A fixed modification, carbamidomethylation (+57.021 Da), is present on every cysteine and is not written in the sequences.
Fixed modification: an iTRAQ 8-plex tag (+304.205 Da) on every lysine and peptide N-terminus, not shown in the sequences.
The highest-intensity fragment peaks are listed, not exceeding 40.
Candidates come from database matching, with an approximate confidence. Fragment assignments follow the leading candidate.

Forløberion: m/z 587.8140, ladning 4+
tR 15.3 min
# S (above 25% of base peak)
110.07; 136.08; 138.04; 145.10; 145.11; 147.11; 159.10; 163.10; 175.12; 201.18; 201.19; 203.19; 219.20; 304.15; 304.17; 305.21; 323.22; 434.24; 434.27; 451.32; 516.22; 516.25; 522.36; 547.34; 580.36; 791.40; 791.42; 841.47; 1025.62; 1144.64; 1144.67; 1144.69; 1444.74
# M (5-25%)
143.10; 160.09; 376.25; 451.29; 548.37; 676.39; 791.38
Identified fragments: 175.12: y1, 304.17: y2, 516.25: y4, 1144.67: y7, 1444.74: y10, 547.34: b2, 676.39: b3, 791.40: b4
Matches:
- EIEDLDNAPVKPDER: high, 99%
Mods: only the fixed ones
Precursor mass error: -9.0 ppm
Bond coverage: 8 of 14
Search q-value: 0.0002
Order not shown by the fragments: E1-I2, D6-A8, P9-K11, P12-D13

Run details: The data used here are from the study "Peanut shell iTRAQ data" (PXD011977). Species of origin: Arachis hypogaea. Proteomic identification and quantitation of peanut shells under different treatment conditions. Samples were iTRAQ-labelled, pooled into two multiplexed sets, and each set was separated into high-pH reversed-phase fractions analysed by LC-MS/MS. Recorded for this sample: run type: fraction series; material: shell; extract: high-pH reversed-phase peptide fraction; itraq channels: mixed treatment conditions. Digestion was done with trypsin. Which instrument? TripleTOF 5600.